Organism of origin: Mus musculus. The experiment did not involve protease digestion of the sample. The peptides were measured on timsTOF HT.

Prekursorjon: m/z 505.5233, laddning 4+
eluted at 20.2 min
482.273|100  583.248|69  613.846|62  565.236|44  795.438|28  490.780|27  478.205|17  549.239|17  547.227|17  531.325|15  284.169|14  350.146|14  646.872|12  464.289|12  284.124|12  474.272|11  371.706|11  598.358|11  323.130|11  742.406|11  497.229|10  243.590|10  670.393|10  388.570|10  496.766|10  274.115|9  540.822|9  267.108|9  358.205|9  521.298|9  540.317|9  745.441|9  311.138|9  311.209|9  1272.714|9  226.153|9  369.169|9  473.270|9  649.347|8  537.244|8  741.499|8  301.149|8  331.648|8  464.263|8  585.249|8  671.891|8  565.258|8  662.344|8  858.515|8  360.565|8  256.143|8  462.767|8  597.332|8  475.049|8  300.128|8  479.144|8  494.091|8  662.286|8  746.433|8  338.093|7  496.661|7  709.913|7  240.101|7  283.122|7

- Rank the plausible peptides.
  EHTQSPIFVGKVVDPTHK, probability 0.99

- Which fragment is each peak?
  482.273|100 [y4]  583.248|69 [b5]  613.846|62 [y11++]  565.236|44 [b5-H2O]  795.438|28 [y7]  490.780|27 [y9++]  478.205|17 [b4-H2O]  549.239|17 [unassigned]  547.227|17 [unassigned]  531.325|15 [unassigned]  284.169|14 [y2]  350.146|14 [b3-H2O]  646.872|12 [unassigned]  464.289|12 [unassigned]  284.124|12 [unassigned]  474.272|11 [unassigned]  371.706|11 [unassigned]  598.358|11 [unassigned]  323.130|11 [unassigned]  742.406|11 [unassigned]  497.229|10 [unassigned]  243.590|10 [unassigned]  670.393|10 [y12++]  388.570|10 [unassigned]  496.766|10 [unassigned]  274.115|9 [unassigned]  540.822|9 [y10++ 13C]  267.108|9 [b2]  358.205|9 [unassigned]  521.298|9 [unassigned]  540.317|9 [y10++]  745.441|9 [unassigned]  311.138|9 [unassigned]  311.209|9 [unassigned]  1272.714|9 [unassigned]  226.153|9 [unassigned]  369.169|9 [unassigned]  473.270|9 [unassigned]  649.347|8 [unassigned]  537.244|8 [unassigned]  741.499|8 [unassigned]  301.149|8 [unassigned]  331.648|8 [b6-H2O++]  464.263|8 [y4-H2O]  585.249|8 [unassigned]  671.891|8 [unassigned]  565.258|8 [unassigned]  662.344|8 [unassigned]  858.515|8 [unassigned]  360.565|8 [unassigned]  256.143|8 [unassigned]  462.767|8 [unassigned]  597.332|8 [unassigned]  475.049|8 [unassigned]  300.128|8 [unassigned]  479.144|8 [unassigned]  494.091|8 [unassigned]  662.286|8 [b6-H2O]  746.433|8 [unassigned]  338.093|7 [unassigned]  496.661|7 [unassigned]  709.913|7 [y13-H2O++]  240.101|7 [b4-NH3++]  283.122|7 [b5-H2O++]

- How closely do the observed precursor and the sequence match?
  Theoretical m/z = 505.5219, thus error = +2.8 ppm.